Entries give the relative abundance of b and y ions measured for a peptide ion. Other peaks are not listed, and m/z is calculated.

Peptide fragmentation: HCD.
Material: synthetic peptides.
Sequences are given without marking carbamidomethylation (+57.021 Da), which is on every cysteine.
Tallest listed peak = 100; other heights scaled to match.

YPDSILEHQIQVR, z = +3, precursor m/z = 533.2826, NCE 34
175.119 <38>(y1+) 261.123 <8>(b2+) 274.187 <12>(y2+) 376.150 <6>(b3+) 390.727 <40>(y6++) 402.246 <35>(y3+) 455.249 <12>(y7++) 463.182 <4>(b4+) 511.791 <34>(y8++) 515.330 <53>(y4+)
542.259 <4>(b9++) 568.333 <15>(y9++) 598.801 <4>(b10++) 611.849 <57>(y10++) 643.389 <89>(y5+) 669.362 <100>(y11++) 717.889 <67>(y12++) 780.448 <77>(y6+) 909.490 <72>(y7+) 1022.574 <58>(y8+)
1135.658 <7>(y9+) 1222.690 <8>(y10+)

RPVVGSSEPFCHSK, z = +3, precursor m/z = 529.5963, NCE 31
147.113 <32>(y1+) 234.145 <18>(y2+) 254.161 <3>(b2+) 266.121 <2>(y4++) 371.204 <15>(y3+) 388.181 <100>(y6++) 452.298 <10>(b4+) 455.243 <2>(b9++) 509.319 <22>(b5+) 531.234 <13>(y4+)
596.352 <34>(b6+) 677.322 <7>(b12++) 678.303 <11>(y5+) 683.383 <36>(b7+) 775.356 <92>(y6+) 812.426 <39>(b8+)

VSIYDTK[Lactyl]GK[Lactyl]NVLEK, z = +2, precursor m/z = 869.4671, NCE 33
147.113 <21>(y1+) 187.108 <23>(b2+) 276.155 <19>(y2+) 300.192 <14>(b3+) 389.239 <35>(y3+) 430.248 <2>(y7++) 463.255 <3>(b4+) 488.308 <14>(y4+) 530.306 <4>(y8++) 578.282 <3>(b5+)
580.830 <6>(y9++) 602.351 <28>(y5+) 679.330 <2>(b6+) 719.875 <3>(y11++) 802.467 <16>(y6+) 859.488 <100>(y7+) 879.446 <2>(b7+) 1059.604 <43>(y8+) 1160.652 <50>(y9+) 1250.626 <3>(b10+)
1275.679 <77>(y10+) 1349.695 <2>(b11+) 1438.742 <52>(y11+) 1551.826 <5>(y12+) 1638.859 <4>(y13+)

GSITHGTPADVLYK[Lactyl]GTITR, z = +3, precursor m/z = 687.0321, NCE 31
145.061 <9>(b2+) 175.119 <31>(y1+) 258.145 <5>(b3+) 276.167 <19>(y2+) 359.193 <9>(b4+) 374.222 <7>(y6++) 376.190 <7>(b8++) 389.251 <12>(y3+) 455.753 <10>(y7++) 469.222 <13>(b10++)
490.298 <10>(y4+) 496.251 <10>(b5+) 512.295 <11>(y8++) 518.757 <11>(b11++) 547.320 <100>(y5+) 553.273 <3>(b6+) 575.299 <9>(b12++) 654.321 <26>(b7+) 747.436 <61>(y6+) 751.373 <2>(b8+)
785.399 <2>(b15++) 822.410 <10>(b9+) 892.465 <3>(b17++) 910.499 <84>(y7+) 937.437 <47>(b10+) 942.989 <1>(b18++) 1023.583 <20>(y8+) 1036.506 <38>(b11+) 1122.652 <3>(y9+) 1149.590 <17>(b12+)
1312.653 <8>(b13+)

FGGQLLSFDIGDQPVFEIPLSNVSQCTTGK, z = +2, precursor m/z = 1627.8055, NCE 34
305.182 <11>(y3+) 390.177 <14>(b4+) 406.230 <10>(y4+) 503.261 <14>(b5+) 566.260 <21>(y5+) 616.345 <15>(b6+) 703.377 <7>(b7+) 781.351 <47>(y7+) 880.419 <8>(y8+) 965.473 <15>(b9+)
994.462 <13>(y9+) 1081.494 <23>(y10+) 1291.631 <100>(y12+) 1404.715 <12>(y13+)

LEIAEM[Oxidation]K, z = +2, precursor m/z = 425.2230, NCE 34
147.113 <81>(y1+) 243.134 <100>(b2+) 294.148 <70>(y2+) 423.191 <23>(y3+) 494.228 <49>(y4+) 607.312 <64>(y5+) 736.355 <18>(y6+)

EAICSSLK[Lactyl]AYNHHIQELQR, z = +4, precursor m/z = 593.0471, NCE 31
175.119 <55>(y1+) 201.087 <58>(b2+) 303.178 <9>(y2+) 314.171 <4>(b3+) 337.185 <1>(y5++) 393.727 <1>(y6++) 416.262 <11>(y3+) 446.562 <8>(y10+++) 462.257 <34>(y7++) 470.241 <17>(y11+++)
481.237 <1>(b8++) 530.786 <26>(y8++) 536.946 <21>(y12+++) 545.304 <25>(y4+) 587.807 <21>(y9++) 603.652 <8>(y14+++) 632.662 <41>(y15+++) 669.339 <39>(y10++) 673.363 <20>(y5+) 686.006 <3>(y16+++)
704.858 <100>(y11++) 747.380 <2>(y18+++) 761.350 <1>(b7+) 786.447 <16>(y6+) 804.916 <75>(y12++) 861.458 <27>(y13++) 904.974 <31>(y14++) 923.506 <17>(y7+) 948.490 <23>(y15++) 1060.565 <9>(y8+)
1174.608 <4>(y9+) 1309.609 <1>(b11+) 1337.671 <1>(y10+) 1408.708 <1>(y11+)

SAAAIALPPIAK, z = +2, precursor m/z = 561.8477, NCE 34
147.113 <36>(y1+) 159.076 <31>(b2+) 218.150 <5>(y2+) 230.114 <47>(b3+) 301.151 <32>(b4+) 414.235 <4>(b5+) 428.287 <11>(y4+) 485.272 <4>(b6+) 525.340 <100>(y5+) 638.424 <17>(y6+)
709.461 <32>(y7+) 822.545 <10>(y8+) 893.582 <3>(y9+) 964.619 <2>(y10+)

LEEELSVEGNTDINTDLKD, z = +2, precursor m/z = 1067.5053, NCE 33
243.134 <100>(b2+) 262.140 <29>(y2+) 372.177 <75>(b3+) 375.224 <24>(y3+) 501.219 <48>(b4+) 591.298 <14>(y5+) 705.341 <62>(y6+) 818.425 <27>(y7+) 933.452 <26>(y8+) 1034.500 <25>(y9+)
1148.543 <11>(y10+) 1205.564 <59>(y11+) 1334.607 <50>(y12+) 1433.675 <17>(y13+) 1520.708 <44>(y14+)